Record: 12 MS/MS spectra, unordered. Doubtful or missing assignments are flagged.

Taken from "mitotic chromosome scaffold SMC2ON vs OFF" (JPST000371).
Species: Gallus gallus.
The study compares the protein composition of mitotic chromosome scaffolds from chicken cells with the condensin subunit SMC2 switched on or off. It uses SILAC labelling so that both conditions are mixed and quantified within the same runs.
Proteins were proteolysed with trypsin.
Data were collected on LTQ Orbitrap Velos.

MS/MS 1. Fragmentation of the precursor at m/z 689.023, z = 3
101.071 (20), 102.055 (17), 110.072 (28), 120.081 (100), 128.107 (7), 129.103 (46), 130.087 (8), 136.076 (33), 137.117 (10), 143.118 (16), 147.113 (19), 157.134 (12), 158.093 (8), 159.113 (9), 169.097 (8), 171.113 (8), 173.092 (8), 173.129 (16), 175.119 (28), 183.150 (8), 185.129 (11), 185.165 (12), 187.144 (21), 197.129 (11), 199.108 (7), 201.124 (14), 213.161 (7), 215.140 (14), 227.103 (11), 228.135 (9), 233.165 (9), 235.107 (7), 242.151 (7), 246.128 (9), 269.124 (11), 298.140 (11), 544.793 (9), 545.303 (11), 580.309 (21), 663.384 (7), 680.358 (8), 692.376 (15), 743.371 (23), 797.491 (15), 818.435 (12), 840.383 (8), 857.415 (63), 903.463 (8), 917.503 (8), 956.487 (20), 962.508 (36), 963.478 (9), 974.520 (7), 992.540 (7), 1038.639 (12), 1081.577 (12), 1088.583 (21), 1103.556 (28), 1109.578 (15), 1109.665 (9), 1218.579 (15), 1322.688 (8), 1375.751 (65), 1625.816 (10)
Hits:
* HKQPALTADFVNYYLER, 0.90
PTMs: none
Matched intensity: 53%
Bonds covered: 7 of 16
Measured neutral mass: 2064.047 Da
Peaks accounted for:
mz,ion
101.071,imm Q
102.055,imm E
110.072,imm H
120.081,imm F
136.076,imm Y
157.134,internal-AL-CO
158.093,y1-NH3
169.097,internal-PA
173.092,internal-TA
175.119,y1
185.129,internal-AL
187.144,internal-LT-CO
197.129,internal-LT-H2O
215.140,internal-LT
580.309,y4
743.371,y5
840.383,y6-NH3
857.415,y6
956.487,y7
962.508,b9
1081.577,a10
1103.556,y8
1109.578,b10
1218.579,y9
1322.688,b12

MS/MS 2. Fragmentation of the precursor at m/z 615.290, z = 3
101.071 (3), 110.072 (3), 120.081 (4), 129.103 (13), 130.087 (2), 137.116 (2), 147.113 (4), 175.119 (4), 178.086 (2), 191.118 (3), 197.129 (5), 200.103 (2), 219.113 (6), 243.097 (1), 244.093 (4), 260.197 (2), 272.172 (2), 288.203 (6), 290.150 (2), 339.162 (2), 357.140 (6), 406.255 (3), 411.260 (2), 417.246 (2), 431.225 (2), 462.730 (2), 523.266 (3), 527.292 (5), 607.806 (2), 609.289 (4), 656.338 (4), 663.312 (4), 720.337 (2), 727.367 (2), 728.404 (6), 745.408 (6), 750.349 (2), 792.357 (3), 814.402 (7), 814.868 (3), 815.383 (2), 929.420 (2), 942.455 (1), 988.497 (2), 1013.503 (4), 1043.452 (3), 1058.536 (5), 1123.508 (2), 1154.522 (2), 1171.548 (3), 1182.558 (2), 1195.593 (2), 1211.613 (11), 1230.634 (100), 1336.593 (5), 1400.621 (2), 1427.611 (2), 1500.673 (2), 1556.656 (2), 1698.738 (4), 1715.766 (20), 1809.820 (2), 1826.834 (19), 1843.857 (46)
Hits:
* KSEVNDKNHEMDEIR, 0.99
PTMs: none
Matched intensity: 30%
Bonds covered: 12 of 14
Measured neutral mass: 1842.848 Da
Peaks accounted for:
mz,ion
110.072,imm H
175.119,y1
288.203,y2
417.246,y3
609.289,prec-H2O³⁺
663.312,y5
750.349,y12²⁺
792.357,y6
814.868,y13²⁺
929.420,y7
1043.452,y8
1154.522,y9-NH3
1171.548,y9
1400.621,y11
1427.611,b12
1556.656,b13
1698.738,y14-NH3
1715.766,y14
1843.857,prec

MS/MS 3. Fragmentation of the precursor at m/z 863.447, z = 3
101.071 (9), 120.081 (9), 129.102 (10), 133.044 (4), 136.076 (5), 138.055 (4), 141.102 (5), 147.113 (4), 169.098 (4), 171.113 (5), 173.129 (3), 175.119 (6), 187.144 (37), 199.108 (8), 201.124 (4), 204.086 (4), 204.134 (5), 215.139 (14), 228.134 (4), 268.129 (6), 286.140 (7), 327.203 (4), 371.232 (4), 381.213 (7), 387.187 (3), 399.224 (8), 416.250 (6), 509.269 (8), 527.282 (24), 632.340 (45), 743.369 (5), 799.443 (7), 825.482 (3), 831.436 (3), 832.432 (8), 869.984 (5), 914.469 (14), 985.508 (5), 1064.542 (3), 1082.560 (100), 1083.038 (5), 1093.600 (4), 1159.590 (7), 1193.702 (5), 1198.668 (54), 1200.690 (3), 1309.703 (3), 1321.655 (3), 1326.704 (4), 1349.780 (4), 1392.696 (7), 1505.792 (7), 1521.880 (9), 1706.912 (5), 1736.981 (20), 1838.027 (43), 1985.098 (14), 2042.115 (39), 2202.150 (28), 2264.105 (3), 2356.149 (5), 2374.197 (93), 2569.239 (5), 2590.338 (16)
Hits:
* TLGDC[+57.0215]GFTSQTARPQAPATVGLALR, 0.90
PTMs: carbamidomethylation on C5
Matched intensity: 46%
Bonds covered: 10 of 24
Measured neutral mass: 2587.319 Da
Peaks accounted for:
mz,ion
101.071,imm Q
120.081,imm F
133.044,imm C(cam)
141.102,internal-AP-CO
169.098,internal-AP
171.113,internal-LG
173.129,internal-TV-CO
175.119,y1
187.144,a2
201.124,internal-TV
215.139,b2
286.140,internal-LGD
371.232,internal-TVGL
387.187,b4
825.482,y16²⁺
1193.702,y12
1521.880,y15
1736.981,y17
1838.027,y18
1985.098,y19
2042.115,y20
2202.150,y21
2374.197,y23

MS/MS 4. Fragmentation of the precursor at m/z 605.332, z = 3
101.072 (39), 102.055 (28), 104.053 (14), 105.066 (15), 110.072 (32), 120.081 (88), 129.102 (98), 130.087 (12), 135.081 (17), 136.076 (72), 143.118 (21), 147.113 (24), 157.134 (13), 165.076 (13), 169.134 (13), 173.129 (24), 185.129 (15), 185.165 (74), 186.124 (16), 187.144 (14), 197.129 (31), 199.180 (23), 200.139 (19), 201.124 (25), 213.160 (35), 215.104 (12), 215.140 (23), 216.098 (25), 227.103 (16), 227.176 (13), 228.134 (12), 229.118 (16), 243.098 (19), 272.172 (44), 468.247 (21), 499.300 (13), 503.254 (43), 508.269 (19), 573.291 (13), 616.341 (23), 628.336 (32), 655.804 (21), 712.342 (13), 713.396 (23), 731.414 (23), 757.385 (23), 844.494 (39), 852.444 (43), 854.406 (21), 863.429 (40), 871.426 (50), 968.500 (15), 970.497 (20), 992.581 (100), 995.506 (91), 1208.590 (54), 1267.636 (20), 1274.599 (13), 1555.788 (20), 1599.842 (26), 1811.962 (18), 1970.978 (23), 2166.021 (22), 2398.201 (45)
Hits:
* KLFGSPTIVNEENIPR, 0.90
PTMs: none
Matched intensity: 23%
Bonds covered: 7 of 15
Measured neutral mass: 1812.974 Da
Peaks accounted for:
mz,ion
102.055,imm E
120.081,imm F
186.124,b3-H2O²⁺
272.172,y2
499.300,y4
628.336,y5
713.396,b7-H2O
731.414,b7
757.385,y6
844.494,b8
854.406,y7-NH3
871.426,y7
970.497,y8
1555.788,y14-NH3

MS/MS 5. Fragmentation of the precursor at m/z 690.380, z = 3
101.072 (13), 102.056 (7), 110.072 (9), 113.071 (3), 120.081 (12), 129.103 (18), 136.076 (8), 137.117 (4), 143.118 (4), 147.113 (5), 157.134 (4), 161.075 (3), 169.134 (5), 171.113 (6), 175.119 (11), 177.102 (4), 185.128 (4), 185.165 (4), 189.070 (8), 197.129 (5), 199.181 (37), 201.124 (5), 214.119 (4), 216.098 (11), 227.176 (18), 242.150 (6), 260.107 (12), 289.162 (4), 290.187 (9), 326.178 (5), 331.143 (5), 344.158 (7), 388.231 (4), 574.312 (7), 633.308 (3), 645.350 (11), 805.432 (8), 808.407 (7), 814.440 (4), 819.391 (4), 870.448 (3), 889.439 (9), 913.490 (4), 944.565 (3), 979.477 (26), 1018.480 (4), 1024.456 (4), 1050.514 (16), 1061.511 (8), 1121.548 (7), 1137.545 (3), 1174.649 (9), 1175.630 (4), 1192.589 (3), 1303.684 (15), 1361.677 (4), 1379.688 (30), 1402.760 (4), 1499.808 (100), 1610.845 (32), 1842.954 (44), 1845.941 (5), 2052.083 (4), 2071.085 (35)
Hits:
* ILSQQPVETEEANKLITR, 0.90
PTMs: none
Matched intensity: 49%
Bonds covered: 8 of 17
Measured neutral mass: 2068.118 Da
Peaks accounted for:
mz,ion
101.072,imm Q
102.056,imm E
169.134,internal-PV-CO
175.119,y1
197.129,internal-PV
199.181,a2
201.124,internal-LS
216.098,internal-SQ
227.176,b2
344.158,internal-SQQ
805.432,y14-H2O²⁺
814.440,y14²⁺
944.565,y8
1174.649,y10
1303.684,y11
1402.760,y12
1499.808,y13
1610.845,y14-NH3
1842.954,y16

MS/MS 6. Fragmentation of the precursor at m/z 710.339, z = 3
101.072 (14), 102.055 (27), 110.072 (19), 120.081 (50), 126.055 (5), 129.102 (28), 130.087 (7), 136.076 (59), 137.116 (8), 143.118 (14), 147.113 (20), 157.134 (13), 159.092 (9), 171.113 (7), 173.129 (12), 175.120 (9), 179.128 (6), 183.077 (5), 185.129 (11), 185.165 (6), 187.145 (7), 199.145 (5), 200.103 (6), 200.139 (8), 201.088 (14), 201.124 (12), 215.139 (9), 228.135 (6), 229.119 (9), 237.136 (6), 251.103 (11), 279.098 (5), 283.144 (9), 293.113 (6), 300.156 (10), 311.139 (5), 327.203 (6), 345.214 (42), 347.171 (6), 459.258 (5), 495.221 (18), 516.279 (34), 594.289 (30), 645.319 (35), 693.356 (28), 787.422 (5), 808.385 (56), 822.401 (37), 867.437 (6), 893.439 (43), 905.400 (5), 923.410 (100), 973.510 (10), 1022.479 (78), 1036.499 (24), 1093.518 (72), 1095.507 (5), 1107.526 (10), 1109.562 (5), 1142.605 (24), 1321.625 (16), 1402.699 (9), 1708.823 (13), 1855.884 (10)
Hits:
* DELHVVEAEALDYEGNPTK, 0.99
PTMs: none
Matched intensity: 76%
Bonds covered: 14 of 18
Measured neutral mass: 2127.995 Da
Peaks accounted for:
mz,ion
102.055,imm E
110.072,imm H
129.102,y1-H2O
130.087,y1-NH3
136.076,imm Y
147.113,y1
157.134,internal-AL-CO
183.077,internal-EA-H2O
185.129,internal-AL
199.145,internal-VV
201.088,internal-EA
201.124,internal-VE-CO
229.119,internal-VE
237.136,internal-HV
251.103,internal-DY-CO
279.098,internal-DY
293.113,internal-YE
300.156,internal-VEA
327.203,y3-H2O
345.214,y3
459.258,y4
495.221,b4
516.279,y5
594.289,b5
645.319,y6
693.356,b6
808.385,y7
822.401,b7
893.439,b8
905.400,y8-H2O
923.410,y8
1022.479,b9
1036.499,y9
1093.518,b10
1107.526,y10
1321.625,b12

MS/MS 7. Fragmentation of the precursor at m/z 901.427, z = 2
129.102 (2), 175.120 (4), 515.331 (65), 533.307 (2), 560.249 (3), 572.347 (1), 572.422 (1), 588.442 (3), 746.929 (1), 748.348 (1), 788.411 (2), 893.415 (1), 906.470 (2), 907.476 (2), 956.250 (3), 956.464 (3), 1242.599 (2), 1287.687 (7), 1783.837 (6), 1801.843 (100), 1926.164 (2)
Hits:
* [-17.0265]-QPVHDHEKEADTKER, 0.60
Measured neutral mass: 1800.839 Da
Peaks accounted for:
mz,ion
175.120,y1
533.307,y4
560.249,b5
1242.599,y10
1801.843,prec

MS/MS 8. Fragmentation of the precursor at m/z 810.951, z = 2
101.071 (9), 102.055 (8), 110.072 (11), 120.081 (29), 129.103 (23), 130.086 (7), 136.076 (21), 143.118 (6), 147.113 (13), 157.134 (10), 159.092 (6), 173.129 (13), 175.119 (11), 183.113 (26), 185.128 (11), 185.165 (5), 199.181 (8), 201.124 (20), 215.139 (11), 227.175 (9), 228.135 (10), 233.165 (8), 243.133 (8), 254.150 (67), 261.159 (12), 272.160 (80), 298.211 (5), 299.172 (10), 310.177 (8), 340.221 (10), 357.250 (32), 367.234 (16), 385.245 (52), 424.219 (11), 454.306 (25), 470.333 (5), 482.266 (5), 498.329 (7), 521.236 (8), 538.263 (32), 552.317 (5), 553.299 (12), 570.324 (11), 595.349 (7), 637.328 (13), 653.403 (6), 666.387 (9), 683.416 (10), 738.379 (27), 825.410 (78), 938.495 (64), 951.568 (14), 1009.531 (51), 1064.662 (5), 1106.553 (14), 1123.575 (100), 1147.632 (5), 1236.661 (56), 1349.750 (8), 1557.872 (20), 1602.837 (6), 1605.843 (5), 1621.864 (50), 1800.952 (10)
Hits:
* ISALLNALSTVNNYK, 0.99
PTMs: none
Matched intensity: 75%
Bonds covered: 13 of 14
Measured neutral mass: 1619.887 Da
Peaks accounted for:
mz,ion
129.103,y1-H2O
130.086,y1-NH3
136.076,imm Y
147.113,y1
157.134,internal-AL-CO
173.129,a2
183.113,b2-H2O
185.128,internal-AL
199.181,internal-LL-CO
201.124,b2
227.175,internal-LL
228.135,internal-LN
254.150,b3-H2O
272.160,b3
298.211,internal-ALL
299.172,internal-LNA
310.177,y2
357.250,a4
367.234,b4-H2O
385.245,b4
424.219,y3
470.333,a5
498.329,b5
521.236,y4-NH3
538.263,y4
595.349,b6-NH3
637.328,y5
666.387,b7-NH3
683.416,b7
738.379,y6
825.410,y7
938.495,y8
1009.531,y9
1106.553,y10-NH3
1123.575,y10
1236.661,y11
1349.750,y12

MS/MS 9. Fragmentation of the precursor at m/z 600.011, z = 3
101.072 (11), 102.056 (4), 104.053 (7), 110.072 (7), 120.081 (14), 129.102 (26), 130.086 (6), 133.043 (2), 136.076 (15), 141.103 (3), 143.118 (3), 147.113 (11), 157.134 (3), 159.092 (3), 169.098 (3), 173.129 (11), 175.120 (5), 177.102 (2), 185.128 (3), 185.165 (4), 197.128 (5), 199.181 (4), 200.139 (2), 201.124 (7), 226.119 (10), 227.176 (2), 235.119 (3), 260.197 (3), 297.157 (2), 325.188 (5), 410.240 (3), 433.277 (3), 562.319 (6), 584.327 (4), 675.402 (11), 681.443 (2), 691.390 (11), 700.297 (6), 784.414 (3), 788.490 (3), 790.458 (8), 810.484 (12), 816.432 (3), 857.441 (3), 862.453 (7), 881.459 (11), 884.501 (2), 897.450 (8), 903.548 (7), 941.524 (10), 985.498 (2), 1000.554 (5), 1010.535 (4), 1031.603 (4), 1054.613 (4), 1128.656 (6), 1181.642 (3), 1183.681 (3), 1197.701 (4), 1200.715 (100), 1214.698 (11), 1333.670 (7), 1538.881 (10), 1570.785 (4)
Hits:
* KMPQVPTDLLLETGKK, 0.99
PTMs: none
Matched intensity: 26%
Bonds covered: 8 of 15
Measured neutral mass: 1797.011 Da
Peaks accounted for:
mz,ion
101.072,imm Q
102.056,imm E
104.053,imm M
129.102,y1-H2O
130.086,y1-NH3
147.113,y1
433.277,y4
562.319,y5
584.327,b5
675.402,y6
788.490,y7
897.450,b8
1010.535,b9
1214.698,y11
1538.881,y14

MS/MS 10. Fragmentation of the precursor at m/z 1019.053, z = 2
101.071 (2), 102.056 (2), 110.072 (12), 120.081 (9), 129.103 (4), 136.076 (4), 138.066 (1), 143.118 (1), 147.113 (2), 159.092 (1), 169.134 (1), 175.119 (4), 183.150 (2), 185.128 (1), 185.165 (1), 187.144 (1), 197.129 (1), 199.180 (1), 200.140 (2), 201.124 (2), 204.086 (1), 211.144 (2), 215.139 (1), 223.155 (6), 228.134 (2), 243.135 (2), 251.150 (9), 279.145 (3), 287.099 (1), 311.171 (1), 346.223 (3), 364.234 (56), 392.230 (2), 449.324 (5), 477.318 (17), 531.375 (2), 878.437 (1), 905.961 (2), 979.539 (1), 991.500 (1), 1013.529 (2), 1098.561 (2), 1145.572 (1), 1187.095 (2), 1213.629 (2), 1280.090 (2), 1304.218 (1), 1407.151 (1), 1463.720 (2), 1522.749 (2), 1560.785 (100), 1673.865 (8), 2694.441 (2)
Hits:
* LIHIPSYTVFSNFPVFR, 0.90
PTMs: none
Matched intensity: 82%
Bonds covered: 7 of 16
Measured neutral mass: 2036.091 Da
Peaks accounted for:
mz,ion
110.072,imm H
120.081,imm F
136.076,imm Y
169.134,internal-PV-CO
175.119,y1
183.150,internal-IP-CO
197.129,internal-PV
199.180,a2
201.124,internal-TV
211.144,internal-IP
223.155,internal-IH-CO
251.150,internal-IH
346.223,b3-H2O
364.234,b3
449.324,a4
477.318,b4
905.961,y15²⁺
1013.529,y8
1213.629,y10
1463.720,y12
1560.785,y13
1673.865,y14

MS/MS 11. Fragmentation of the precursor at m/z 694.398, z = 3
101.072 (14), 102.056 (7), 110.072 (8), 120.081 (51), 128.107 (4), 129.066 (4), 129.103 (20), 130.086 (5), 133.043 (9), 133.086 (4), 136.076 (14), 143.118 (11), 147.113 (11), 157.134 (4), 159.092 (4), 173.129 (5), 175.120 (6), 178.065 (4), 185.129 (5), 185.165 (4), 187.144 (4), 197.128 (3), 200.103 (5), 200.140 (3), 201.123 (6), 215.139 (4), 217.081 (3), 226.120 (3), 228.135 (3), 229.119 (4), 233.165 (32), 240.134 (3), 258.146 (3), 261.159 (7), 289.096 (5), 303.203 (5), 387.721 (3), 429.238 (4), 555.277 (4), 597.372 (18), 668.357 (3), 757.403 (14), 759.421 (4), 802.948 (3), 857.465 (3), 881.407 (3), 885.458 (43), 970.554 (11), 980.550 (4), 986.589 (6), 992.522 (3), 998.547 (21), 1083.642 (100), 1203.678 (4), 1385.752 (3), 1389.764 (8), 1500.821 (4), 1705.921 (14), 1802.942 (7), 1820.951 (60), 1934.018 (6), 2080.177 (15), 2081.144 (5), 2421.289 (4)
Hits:
* LRDLVC[+57.0215]QLPSEQLLLGVK, 0.90
PTMs: carbamidomethylation on C6
Matched intensity: 44%
Bonds covered: 7 of 17
Measured neutral mass: 2080.172 Da
Peaks accounted for:
mz,ion
101.072,imm Q
102.056,imm E
129.103,y1-H2O
130.086,y1-NH3
133.043,imm C(cam)
147.113,y1
303.203,y3
555.277,internal-PSEQL
597.372,b5
757.403,b6
857.465,a7
885.458,b7
970.554,a8
986.589,y9
998.547,b8
1083.642,y10

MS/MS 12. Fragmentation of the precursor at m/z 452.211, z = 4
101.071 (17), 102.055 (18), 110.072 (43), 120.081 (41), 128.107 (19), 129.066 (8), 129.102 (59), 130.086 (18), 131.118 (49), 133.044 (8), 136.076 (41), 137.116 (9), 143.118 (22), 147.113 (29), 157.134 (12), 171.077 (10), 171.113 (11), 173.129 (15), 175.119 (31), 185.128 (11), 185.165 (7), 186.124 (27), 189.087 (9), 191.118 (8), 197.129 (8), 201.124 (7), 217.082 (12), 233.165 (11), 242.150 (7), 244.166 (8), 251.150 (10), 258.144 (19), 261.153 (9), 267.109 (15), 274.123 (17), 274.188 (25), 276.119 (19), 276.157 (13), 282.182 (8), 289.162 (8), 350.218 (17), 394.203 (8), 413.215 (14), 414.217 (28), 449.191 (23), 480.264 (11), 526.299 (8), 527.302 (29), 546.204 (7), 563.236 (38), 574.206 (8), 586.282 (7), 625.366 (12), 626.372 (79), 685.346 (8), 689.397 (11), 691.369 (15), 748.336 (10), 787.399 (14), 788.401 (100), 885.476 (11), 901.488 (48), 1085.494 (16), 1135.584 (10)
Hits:
* LQDSHEKEYINC[+57.0215]NR, 0.90
PTMs: carbamidomethylation on C12
Matched intensity: 19%
Bonds covered: 5 of 13
Measured neutral mass: 1804.815 Da
Peaks accounted for:
mz,ion
101.071,imm Q
102.055,imm E
110.072,imm H
133.044,imm C(cam)
136.076,imm Y
175.119,y1
242.150,b2
289.162,y2
449.191,y3
546.204,y4-NH3
563.236,y4